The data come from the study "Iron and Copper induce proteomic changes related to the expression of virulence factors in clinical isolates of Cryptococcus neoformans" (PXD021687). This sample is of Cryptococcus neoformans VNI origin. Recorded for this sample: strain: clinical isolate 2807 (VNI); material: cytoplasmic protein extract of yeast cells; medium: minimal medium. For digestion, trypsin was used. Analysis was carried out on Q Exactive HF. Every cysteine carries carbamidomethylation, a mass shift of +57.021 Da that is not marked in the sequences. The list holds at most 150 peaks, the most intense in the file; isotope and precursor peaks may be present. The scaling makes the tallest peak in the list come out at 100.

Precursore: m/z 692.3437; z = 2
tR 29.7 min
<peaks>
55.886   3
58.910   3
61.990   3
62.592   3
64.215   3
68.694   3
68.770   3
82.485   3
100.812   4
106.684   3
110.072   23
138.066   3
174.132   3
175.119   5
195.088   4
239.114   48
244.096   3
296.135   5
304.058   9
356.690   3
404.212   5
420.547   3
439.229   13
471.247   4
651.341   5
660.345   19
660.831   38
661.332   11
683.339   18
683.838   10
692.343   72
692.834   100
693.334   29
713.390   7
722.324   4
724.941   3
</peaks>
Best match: HTGPGVLSM(ox)ANAGR (prob. 90%)
PTMs: oxidation on M9; Molecular formula: C56H94N20O19S; Monoisotopic mass: 1382.6725 Da; Mass error: +0.3 ppm; Intensity explained: 43%; Backbone bonds with an ion: 4 of 13; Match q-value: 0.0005; Source protein: Peptidyl-prolyl cis-trans isomerase (CNAG_03486, J9VTG3); Order taken from the database: H1-T2, P4-L7, S8-G13
Fragment ions:
110.072	H immonium
175.119	y1
239.114	b2
296.135	b3
660.345	precursor-CH4SO^2
683.339	precursor-H2O^2
683.838	precursor-H2O^2 13C
692.343	precursor^2
722.324	y7